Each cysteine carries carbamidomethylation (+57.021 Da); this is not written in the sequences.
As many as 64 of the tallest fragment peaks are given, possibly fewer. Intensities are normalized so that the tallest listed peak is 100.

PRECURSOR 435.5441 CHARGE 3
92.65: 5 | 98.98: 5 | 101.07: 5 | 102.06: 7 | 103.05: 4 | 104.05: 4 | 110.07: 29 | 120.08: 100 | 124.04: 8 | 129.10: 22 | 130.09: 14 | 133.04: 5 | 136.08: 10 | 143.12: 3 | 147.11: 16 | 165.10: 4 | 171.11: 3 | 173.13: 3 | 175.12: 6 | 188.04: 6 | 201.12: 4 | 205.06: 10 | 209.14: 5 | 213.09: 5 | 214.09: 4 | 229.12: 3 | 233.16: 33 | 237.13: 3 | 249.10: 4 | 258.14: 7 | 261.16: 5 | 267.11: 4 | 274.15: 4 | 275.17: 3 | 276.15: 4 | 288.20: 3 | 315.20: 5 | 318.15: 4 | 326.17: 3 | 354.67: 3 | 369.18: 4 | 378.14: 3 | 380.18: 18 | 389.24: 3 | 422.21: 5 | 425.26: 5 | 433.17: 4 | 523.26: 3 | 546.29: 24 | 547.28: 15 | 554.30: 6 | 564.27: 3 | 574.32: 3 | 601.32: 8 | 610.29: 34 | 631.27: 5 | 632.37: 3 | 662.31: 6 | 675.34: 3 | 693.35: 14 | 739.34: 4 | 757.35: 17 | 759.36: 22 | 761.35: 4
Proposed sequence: LGM[+15.9949]LDPDERDK (0.99)
Theoretical neutral mass: 1303.6078 Da
Precursor mass error: +2.0 ppm
Cleavages seen: 6 of 10
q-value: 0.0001
Protein match: Peroxiredoxin-6 (prdx6, A0A671V7L5)
Residues: 112-122
Taxon: Sparus aurata
Precursor neutral mass: 1303.610 Da
What each peak is:
- 147.11: y(1)
- 547.28: y(4)
- 274.15: y(4)(2+)
- 662.31: y(5)
- 759.36: y(6)
- 380.18: y(6)(2+)
- 171.11: b(2)
- 318.15: b(3)
- 129.10: y(1)-H2O
- 130.09: y(1)-NH3
- 143.12: a(2)
- 102.06: imm E
- 104.05: imm M

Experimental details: Species: Sparus aurata. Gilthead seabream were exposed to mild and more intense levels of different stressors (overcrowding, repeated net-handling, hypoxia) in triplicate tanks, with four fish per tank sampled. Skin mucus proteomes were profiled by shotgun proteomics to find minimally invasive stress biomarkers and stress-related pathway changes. Sample details: material: skin mucus; treatment: hypoxia. The proteins underwent trypsin digestion. Mass spectrometer used: Q Exactive.